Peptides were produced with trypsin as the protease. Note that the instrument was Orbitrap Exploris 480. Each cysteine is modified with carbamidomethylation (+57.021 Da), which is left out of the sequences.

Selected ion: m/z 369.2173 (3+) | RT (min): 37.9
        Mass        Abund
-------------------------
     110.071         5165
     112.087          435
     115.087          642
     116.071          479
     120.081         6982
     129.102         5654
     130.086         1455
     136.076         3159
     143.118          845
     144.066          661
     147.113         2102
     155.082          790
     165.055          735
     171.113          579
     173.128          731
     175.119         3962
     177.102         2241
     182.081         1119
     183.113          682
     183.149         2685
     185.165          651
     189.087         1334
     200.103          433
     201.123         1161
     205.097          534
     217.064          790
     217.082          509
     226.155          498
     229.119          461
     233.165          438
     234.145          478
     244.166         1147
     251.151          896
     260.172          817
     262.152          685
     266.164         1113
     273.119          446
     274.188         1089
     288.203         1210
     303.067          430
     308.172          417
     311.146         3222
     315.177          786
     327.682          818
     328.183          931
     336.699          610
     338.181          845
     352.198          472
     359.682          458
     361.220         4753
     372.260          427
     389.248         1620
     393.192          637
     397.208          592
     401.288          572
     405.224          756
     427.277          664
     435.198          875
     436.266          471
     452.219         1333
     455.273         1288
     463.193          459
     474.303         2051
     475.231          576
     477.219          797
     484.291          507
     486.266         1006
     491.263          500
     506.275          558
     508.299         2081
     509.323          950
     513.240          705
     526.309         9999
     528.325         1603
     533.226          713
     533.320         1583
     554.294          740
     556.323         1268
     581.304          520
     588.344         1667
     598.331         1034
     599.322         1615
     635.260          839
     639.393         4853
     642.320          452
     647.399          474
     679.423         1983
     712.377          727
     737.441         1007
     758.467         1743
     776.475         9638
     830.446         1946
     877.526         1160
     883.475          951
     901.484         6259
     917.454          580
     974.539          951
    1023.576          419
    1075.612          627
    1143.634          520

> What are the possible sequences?
1. LDTPGIHKPK	0.99

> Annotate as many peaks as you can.
110.071: Imm-H | 129.102: y1-H2O | 130.086: y1-NH3 | 147.113: y1 | 201.123: a2 | 226.155: y2-H2O | 229.119: b2 | 244.166: y2 | 372.260: y3 | 509.323: y4 | 679.423: y6 | 776.475: y7 | 877.526: y8 | 974.539: y9-H2O

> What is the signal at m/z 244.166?
The ion observed at m/z 244.166 is y2. It represents the last 2 residues (PK), charge 1+.

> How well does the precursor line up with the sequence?
That is an error of +0.8 ppm, since the calculated m/z is 369.2170.

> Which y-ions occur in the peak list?
y1, y2, y3, y4, y6, y7 and y8.

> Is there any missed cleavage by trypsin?
No missed cleavages.